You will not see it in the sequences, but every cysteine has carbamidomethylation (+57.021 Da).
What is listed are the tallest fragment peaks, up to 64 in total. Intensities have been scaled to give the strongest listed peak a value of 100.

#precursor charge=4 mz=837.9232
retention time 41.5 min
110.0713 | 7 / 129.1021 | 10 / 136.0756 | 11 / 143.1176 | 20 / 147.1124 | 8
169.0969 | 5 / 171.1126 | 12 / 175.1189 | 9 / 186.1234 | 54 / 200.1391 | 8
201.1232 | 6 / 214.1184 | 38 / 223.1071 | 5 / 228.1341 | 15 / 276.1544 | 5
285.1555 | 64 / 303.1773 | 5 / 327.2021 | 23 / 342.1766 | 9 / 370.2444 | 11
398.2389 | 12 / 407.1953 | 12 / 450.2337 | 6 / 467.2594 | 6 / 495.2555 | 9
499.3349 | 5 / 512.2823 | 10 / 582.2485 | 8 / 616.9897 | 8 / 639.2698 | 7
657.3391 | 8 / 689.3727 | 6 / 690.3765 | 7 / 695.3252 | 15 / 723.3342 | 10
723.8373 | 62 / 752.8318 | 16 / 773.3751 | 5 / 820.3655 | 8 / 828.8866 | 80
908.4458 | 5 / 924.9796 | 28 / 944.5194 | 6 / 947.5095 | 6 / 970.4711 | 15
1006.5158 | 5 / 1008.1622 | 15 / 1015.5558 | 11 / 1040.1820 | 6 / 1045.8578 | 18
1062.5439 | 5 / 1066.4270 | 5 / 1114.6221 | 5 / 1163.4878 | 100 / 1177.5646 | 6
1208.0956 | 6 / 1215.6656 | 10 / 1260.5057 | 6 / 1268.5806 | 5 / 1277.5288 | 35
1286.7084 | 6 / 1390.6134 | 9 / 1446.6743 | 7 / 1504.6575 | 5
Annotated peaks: 175.1189 -> y(1) +R, 186.1234 -> y(3)(2+) +PV, 499.3349 -> y(4) +K, 944.5194 -> y(9), 1015.5558 -> y(10) +A, 1114.6221 -> y(11) +V, 1215.6656 -> y(12) +T, 1286.7084 -> y(13) +A, 924.9796 -> y(18)(2+), 616.9897 -> y(18)(3+), 1006.5158 -> y(19)(2+) +Y, 1208.0956 -> y(23)(2+), 908.4458 -> y(26)(3+) +GNH, 970.4711 -> y(27)(3+) +W, 1008.1622 -> y(28)(3+) +I, 1045.8578 -> y(29)(3+) +I, 214.1184 -> b(2) +NV, 327.2021 -> b(3) +I, 1446.6743 -> y(27)-NH3(2+), 110.0713 -> imm. H, 136.0756 -> imm. Y
Suggested sequence: NVIIWGNHSSTQYPDVNHATVATSAGEKPVR
Est. probability: 99%
Mods: none | Theoretical neutral mass: 3347.6647 Da | Precursor mass error: -0.3 ppm | Matched intensity: 31% | Neutral mass: 3347.664 Da | Order not shown by the fragments: N1-V2, G6-H8, S9-Q12, P14-H18, T23-E27, P29-V30

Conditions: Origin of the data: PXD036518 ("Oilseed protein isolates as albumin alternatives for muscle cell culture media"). The study tests bulk oilseed protein isolates from rapeseed, cottonseed and soybean as cheap replacements for recombinant albumin in serum-free media for bovine muscle stem cells. The isolates were characterized by shotgun proteomics to relate their protein composition to their function in culture. Conditions of this sample: organism: Glycine max; material: soybean protein isolate; extract: alkaline extraction, acid precipitation, soluble at pH 7.2, ultrafiltration 3 kDa. Proteins were subjected to digestion with trypsin. Instrument: Orbitrap Exploris 480, HCD.